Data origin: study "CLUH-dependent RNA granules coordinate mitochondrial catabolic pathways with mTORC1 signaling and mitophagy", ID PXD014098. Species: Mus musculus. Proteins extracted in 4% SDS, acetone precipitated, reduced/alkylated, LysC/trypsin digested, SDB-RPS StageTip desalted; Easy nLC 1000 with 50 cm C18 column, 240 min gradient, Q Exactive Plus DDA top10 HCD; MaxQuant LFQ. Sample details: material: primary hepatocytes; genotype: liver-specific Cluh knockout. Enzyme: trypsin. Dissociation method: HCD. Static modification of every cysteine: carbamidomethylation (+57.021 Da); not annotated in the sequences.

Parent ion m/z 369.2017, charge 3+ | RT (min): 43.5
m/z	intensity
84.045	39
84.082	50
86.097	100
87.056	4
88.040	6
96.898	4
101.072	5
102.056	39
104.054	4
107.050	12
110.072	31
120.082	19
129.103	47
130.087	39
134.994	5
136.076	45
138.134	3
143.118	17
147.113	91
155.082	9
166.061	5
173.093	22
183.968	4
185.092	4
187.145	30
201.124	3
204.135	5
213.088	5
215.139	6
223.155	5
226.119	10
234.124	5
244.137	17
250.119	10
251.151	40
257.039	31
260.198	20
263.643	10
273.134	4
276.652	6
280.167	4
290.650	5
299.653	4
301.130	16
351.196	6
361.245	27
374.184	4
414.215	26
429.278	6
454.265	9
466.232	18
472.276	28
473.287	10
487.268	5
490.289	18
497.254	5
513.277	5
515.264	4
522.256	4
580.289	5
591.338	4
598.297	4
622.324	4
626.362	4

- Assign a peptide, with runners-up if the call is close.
  - LHYTTETIK (firm, 99%)

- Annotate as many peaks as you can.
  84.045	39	imm. E-18
84.082	50	imm. K-17
86.097	100	imm. L/I
87.056	4	?
88.040	6	?
96.898	4	?
101.072	5	?
102.056	39	imm. E
104.054	4	?
107.050	12	?
110.072	31	imm. H
120.082	19	?
129.103	47	y1-18
130.087	39	y1-17
134.994	5	?
136.076	45	imm. Y
138.134	3	?
143.118	17	?
147.113	91	y1
155.082	9	?
166.061	5	?
173.093	22	?
183.968	4	?
185.092	4	?
187.145	30	int. TI-28
201.124	3	?
204.135	5	?
213.088	5	?
215.139	6	int. TI
223.155	5	a2
226.119	10	?
234.124	5	?
244.137	17	?
250.119	10	?
251.151	40	b2
257.039	31	?
260.198	20	y2
263.643	10	?
273.134	4	int. HY-28
276.652	6	?
280.167	4	?
290.650	5	?
299.653	4	b5-18^2
301.130	16	int. HY
351.196	6	?
361.245	27	y3
374.184	4	?
414.215	26	b3
429.278	6	?
454.265	9	?
466.232	18	?
472.276	28	y4-18
473.287	10	?
487.268	5	a4
490.289	18	y4
497.254	5	b4-18
513.277	5	?
515.264	4	b4
522.256	4	?
580.289	5	?
591.338	4	y5
598.297	4	b5-18
622.324	4	?
626.362	4	?

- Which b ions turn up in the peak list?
  b2, b3 and b4.